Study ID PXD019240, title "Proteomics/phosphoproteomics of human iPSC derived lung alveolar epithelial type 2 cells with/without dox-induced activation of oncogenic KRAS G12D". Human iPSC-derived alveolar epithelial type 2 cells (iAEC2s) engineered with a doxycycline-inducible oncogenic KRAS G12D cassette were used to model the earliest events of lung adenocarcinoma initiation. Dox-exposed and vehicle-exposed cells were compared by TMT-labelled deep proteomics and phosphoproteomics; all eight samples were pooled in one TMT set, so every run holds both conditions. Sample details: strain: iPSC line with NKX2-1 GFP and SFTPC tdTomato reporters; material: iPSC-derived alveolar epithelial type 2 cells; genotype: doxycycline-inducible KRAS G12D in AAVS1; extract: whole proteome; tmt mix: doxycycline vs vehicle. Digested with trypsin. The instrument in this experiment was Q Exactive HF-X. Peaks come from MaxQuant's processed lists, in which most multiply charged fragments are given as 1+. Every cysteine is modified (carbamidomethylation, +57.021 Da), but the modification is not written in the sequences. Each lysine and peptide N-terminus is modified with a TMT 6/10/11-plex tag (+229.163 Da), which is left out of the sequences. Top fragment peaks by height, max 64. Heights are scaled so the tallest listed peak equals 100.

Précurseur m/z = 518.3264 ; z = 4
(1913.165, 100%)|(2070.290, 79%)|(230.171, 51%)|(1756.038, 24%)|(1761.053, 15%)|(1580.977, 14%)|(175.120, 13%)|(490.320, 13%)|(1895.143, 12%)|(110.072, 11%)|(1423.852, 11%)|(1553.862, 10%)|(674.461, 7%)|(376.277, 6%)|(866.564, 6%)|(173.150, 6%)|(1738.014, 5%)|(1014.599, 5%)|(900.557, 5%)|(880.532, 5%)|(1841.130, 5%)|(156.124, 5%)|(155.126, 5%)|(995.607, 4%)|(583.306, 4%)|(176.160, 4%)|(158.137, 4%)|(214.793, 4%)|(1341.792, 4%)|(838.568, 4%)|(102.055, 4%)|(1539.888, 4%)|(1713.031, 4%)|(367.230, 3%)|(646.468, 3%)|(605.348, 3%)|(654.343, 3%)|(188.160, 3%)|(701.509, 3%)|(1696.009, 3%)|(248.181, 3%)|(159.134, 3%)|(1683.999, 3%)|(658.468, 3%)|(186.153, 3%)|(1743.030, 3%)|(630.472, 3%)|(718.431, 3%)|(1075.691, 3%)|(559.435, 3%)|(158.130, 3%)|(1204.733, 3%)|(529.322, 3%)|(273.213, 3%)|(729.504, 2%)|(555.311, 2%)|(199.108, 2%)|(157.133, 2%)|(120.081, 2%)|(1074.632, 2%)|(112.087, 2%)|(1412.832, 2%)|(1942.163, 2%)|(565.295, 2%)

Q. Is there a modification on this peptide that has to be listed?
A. No modifications to list.

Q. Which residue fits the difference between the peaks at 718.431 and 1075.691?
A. The peaks are 357.260 apart, matching lysine (K) with a TMT 6/10/11-plex tag with residue mass 357.258.

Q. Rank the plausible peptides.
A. AKAHEKLDNK - almost certain

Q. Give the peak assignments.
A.
102.055,imm(E)
110.072,imm(H)
230.171,whole tag
273.213,a1
376.277,y1
490.320,y2
605.348,y3
630.472,a2
658.468,b2
701.509,a3
718.431,y4
729.504,b3
838.568,a4
866.564,b4
995.607,b5
1075.691,y5
1204.733,y6
1341.792,y7
1412.832,y8
1580.977,b8
2070.290,precursor

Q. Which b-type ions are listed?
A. b2, b3, b4, b5 and b8.